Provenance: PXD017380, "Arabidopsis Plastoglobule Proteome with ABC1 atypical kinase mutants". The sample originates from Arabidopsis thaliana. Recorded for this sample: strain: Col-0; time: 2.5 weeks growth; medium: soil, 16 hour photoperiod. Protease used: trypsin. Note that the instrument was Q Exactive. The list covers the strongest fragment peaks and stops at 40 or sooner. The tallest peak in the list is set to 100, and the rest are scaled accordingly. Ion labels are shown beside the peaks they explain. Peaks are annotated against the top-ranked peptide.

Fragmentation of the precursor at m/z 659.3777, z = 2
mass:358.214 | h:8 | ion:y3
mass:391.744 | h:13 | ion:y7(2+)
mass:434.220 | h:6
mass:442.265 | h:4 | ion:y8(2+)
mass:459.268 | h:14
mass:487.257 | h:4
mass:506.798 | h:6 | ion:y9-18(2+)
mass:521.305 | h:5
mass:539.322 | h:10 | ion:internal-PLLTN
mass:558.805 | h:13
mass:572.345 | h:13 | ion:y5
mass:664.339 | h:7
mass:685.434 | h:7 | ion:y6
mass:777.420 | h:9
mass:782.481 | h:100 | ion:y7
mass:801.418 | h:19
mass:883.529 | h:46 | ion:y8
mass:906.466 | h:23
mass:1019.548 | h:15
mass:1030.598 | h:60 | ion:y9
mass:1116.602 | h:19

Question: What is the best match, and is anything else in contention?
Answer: TSVFTPLLTNPK [almost certain, 99%]
Further peaks fit a co-eluting peptide: TVPLEIMVTGEK, 2+, precursor 658.86. Ions: 664.339: y6 | 777.420: y7 | 906.466: y8 | 1019.548: y9 | 1116.602: y10